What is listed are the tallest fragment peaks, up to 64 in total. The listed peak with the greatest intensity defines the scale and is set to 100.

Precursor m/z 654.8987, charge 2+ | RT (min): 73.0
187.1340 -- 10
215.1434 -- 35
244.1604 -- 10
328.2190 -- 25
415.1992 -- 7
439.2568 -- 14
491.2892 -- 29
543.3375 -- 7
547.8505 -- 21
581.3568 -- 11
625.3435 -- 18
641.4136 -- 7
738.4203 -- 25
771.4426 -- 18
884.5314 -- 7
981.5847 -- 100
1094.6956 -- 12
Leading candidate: TLLPILDWLPK
Probability correct: 90%
Calculated monoisotopic mass: 1307.7853 Da; Species: Mus musculus; Observed mass: 1307.783 Da; Stretches of unproven order: T1-L2, L6-D7, W8-K11
What each peak is: 215.1434 b2 | 328.2190 b3 | 415.1992 internal LDW | 439.2568 internal PILD | 491.2892 y8²⁺ | 543.3375 y4 | 738.4203 internal PILDWL | 771.4426 y6 | 884.5314 y7 | 981.5847 y8

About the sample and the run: The sample is from Mus musculus. Liver and kidney membrane fractions (crude and plasma membrane), digested and analysed on a TripleTOF 5600 in information-dependent acquisition mode. The sample: material: kidney. The enzyme used for digestion was trypsin. These spectra were measured on TripleTOF 5600.